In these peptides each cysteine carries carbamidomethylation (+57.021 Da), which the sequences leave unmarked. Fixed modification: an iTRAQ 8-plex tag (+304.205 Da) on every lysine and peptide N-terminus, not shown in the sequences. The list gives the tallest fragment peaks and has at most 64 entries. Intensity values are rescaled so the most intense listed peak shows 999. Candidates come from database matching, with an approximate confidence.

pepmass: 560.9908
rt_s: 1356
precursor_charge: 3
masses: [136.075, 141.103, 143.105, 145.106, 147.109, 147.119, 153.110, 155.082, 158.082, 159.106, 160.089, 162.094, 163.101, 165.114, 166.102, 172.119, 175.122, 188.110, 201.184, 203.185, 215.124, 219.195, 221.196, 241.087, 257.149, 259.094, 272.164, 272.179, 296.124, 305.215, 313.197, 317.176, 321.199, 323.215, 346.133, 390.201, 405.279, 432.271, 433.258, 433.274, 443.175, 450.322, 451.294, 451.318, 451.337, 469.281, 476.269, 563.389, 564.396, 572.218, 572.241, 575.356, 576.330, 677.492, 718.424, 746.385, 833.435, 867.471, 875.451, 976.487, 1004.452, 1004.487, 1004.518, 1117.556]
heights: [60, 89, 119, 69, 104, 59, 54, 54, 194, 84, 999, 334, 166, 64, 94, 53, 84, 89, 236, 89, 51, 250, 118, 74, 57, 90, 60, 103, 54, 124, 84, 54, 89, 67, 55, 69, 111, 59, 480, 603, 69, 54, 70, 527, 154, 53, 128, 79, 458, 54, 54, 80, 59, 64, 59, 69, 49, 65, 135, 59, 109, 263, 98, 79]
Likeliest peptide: QPSEEEIIK (confidence 0.99)
PTMs: only the fixed ones
Theoretical neutral mass: 1679.9555 Da
Matched intensity: 30%
Protein's organism: Mus musculus
Measured neutral mass: 1679.951 Da
Order taken from the database: S3-E4
Matched peaks:
| m/z | ion |
|---|---|
| 305.215 | whole tag |
| 405.279 | a1 |
| 433.274 | b1 |
| 451.318 | y1 |
| 564.396 | y2 |
| 572.218 | int PSEEE |
| 576.330 | y7^2+ |
| 677.492 | y3 |
| 746.385 | b4 |
| 875.451 | b5 |
| 976.487 | a6 |
| 1004.487 | b6 |
| 1117.556 | b7 |

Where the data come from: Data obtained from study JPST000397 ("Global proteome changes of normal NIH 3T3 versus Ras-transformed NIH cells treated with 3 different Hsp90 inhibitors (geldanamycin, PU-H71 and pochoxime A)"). Species of origin: Mus musculus. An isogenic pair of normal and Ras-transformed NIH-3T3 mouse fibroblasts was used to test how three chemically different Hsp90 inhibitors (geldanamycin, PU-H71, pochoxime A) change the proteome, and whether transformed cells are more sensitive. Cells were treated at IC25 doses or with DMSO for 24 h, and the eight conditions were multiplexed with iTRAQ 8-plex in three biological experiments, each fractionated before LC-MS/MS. Conditions of this sample: material: cultured fibroblast cells; time: 24 h treatment; medium: DMEM with 10% fetal bovine serum; mixed in run: normal NIH-3T3 and Ras-transformed NIH-3T3 cells treated with vehicle (DMSO), geldanamycin, PU-H71 or pochoxime A. Proteins were proteolysed with trypsin. MS used: TripleTOF 5600.